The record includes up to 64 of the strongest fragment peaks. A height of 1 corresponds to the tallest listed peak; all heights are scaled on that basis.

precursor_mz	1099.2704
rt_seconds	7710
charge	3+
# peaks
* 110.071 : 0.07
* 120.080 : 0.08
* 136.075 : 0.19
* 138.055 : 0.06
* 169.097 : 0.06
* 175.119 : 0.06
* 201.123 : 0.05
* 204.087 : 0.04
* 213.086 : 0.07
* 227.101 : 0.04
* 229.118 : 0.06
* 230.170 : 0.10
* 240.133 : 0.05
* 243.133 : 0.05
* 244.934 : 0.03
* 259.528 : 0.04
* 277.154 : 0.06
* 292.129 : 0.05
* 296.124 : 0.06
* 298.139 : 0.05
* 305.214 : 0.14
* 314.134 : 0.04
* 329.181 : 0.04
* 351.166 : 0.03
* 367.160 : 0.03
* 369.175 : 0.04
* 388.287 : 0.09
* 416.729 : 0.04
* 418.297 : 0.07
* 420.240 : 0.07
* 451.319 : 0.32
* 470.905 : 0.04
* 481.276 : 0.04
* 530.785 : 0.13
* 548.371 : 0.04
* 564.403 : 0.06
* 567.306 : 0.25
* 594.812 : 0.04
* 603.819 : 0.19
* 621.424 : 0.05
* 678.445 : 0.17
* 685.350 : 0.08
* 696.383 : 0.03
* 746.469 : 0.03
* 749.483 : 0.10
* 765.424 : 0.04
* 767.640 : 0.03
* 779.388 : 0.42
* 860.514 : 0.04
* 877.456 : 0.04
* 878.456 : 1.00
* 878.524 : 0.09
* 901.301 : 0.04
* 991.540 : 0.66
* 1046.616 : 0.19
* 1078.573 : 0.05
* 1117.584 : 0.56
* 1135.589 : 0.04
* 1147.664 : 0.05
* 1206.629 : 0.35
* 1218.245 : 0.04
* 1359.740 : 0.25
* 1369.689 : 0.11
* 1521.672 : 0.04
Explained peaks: y1+ +K(+304.21) at 451.319 | y2+ +L at 564.403 | y3+ +G at 621.424 | y4+ +G at 678.445 | y5+ +A at 749.483 | y6+ +E at 878.524 | y8+ +PA at 1046.616 | y9+ +T at 1147.664 | y11+ +PD at 1359.740 | b1+ +(+304.21)-D at 420.240 | b2+ +F at 567.306 | b4+ +PD at 779.388 | b5+ +V at 878.456 | b6+ +L at 991.540 | b7+ +S at 1078.573 | b8+ +G at 1135.589 | b9+ +A at 1206.629 | b10+ +Y at 1369.689 | y6-H2O+ at 860.514 | b8-H2O+ at 1117.584 | internal-PA at 169.097 | internal-LS at 201.123 | internal-PD at 213.086 | internal-EV at 229.118 | internal-IE at 243.133 | internal-YI at 277.154 | internal-GAY at 292.129 | internal-PDT-H2O at 296.124 | internal-PAE at 298.139 | internal-PDT at 314.134 | internal-LSGA at 329.181 | internal-PAEA at 369.175 | immonium F at 120.080 | immonium Y at 136.075 | cleaved tag at 305.214
Putative peptide: (+304.21)-DFPDVLSGAYIIEVIPDTPAEAGGLK(+304.21) (99%)
Formula: C139[13C]14H241N29[15N]4O46; Calculated monoisotopic mass: 3294.7885 Da; Share of listed intensity explained: 79%; Bond coverage: 18 of 25; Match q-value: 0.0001; Protein match: Serine protease HTRA1 (Htra1, Q9R118); Residues: 404-429

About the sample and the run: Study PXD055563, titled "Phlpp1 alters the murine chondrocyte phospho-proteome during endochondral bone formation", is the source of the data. The sample was taken from Mus musculus. Conditions of this sample: material: chondrocytes; extract: total protein (unenriched); fraction: 04. Digestion enzyme: trypsin. Instrument | Orbitrap Fusion Lumos.